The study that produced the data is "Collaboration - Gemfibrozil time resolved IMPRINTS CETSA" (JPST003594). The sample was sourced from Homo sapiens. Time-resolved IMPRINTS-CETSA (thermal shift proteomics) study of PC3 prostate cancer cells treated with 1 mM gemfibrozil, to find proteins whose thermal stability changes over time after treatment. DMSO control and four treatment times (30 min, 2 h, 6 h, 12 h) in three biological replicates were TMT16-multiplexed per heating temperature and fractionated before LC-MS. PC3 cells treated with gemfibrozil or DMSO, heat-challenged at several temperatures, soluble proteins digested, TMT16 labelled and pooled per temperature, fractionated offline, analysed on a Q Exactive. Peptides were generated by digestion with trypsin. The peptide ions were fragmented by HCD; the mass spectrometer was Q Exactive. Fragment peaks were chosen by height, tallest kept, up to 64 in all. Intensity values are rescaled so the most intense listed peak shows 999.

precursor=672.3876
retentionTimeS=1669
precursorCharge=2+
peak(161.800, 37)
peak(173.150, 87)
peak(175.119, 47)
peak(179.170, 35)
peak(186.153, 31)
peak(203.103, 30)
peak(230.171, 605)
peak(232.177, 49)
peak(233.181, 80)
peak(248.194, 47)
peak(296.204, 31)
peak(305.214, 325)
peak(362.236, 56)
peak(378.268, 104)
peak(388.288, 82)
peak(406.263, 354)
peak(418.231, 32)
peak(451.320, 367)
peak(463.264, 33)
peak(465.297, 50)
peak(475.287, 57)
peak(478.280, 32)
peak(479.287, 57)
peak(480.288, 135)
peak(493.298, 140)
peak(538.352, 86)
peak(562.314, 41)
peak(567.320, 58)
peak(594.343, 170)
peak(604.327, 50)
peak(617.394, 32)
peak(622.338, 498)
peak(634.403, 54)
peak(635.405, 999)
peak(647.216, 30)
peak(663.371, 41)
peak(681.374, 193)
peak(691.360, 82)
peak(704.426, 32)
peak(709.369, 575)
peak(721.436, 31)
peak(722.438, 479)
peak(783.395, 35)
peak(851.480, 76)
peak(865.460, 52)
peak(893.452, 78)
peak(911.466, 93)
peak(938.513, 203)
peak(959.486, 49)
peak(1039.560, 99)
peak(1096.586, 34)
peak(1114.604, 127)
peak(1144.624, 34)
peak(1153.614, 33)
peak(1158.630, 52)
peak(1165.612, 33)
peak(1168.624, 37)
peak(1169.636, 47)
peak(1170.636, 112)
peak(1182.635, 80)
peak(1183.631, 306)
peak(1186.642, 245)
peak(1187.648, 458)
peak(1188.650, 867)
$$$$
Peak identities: y1 +K(tmtpro) at 451.32, y2 +S at 538.35, y3 +P at 635.41, y4 +S at 722.44, y5 +E at 851.48, y6 +S at 938.51, b1 +(tmtpro)-T at 406.26, b2 +S at 493.30, b3 +E at 622.34, b4 +S at 709.37, b6 +PS at 893.45, y3-H2O at 617.39, y4-H2O at 704.43, b2-H2O at 475.29, b3-H2O at 604.33, b4-H2O at 691.36, a1 at 378.27, a2 at 465.30, a3 at 594.34, a4 at 681.37, a6 at 865.46, cleaved tag at 305.21
First choice: (tmtpro)-TSESPSK(tmtpro), firm
Modified residues: a TMTpro tag on the N-terminus and a TMTpro tag on K7 | Formula: C45[13C]14H100N10[15N]4O20 | Calculated monoisotopic mass: 1342.7589 Da | Bond coverage: 6 of 6 | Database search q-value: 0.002 | Source protein: Isoform 5 of Calpastatin (CAST, P20810-5) | Position in protein: 31-37 | Protein's organism: Homo sapiens | Measured neutral mass: 1342.761 Da